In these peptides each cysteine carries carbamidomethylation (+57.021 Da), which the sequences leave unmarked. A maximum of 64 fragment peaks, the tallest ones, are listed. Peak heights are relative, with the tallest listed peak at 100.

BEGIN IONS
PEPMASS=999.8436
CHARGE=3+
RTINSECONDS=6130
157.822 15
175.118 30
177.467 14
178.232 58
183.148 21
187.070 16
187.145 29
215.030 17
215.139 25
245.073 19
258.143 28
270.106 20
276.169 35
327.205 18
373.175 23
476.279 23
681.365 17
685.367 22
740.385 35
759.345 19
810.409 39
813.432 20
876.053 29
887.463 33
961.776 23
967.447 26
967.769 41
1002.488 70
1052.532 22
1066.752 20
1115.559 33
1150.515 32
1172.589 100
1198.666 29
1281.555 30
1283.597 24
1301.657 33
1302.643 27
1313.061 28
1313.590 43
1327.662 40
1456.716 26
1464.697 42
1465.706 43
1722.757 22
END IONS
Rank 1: TLSSSTKASIEIDSLYEGIDFYTSITR
How sure: high, 90%
Runners-up: n/a
Mods: none
Formula: C132H209N31O48
Monoisotopic mass: 2996.4866 Da
Matched intensity: 39%
Backbone bonds with an ion: 11 of 26
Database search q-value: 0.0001
Species: Mus musculus
Measured neutral mass: 2996.509 Da
Residues whose order the peaks leave open: T1-L2, S3-L15, Y22-T23, S24-I25
Fragment matches: 175.118: y1+ | 187.145: a2+ | 215.139: b2+ | 276.169: y2+ | 476.279: y4+ | 740.385: y6+ | 887.463: y7+ | 1002.488: y8+ | 1115.559: y9+ | 1172.589: y10+ | 1301.657: y11+ | 1464.697: y12+ | 1465.706: y12+ isotope

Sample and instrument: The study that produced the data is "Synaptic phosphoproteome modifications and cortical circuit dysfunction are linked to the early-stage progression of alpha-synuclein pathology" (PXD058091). Sample from Mus musculus. The sample: strain: C57; material: sensorimotor cortex homogenate; treatment: alpha-synuclein preformed fibrils; time: 3 months post-injection; extract: phosphopeptide enrichment (PolyMAC). Proteolysis: trypsin. Fragment spectra were generated by HCD and measured on Orbitrap Fusion Lumos.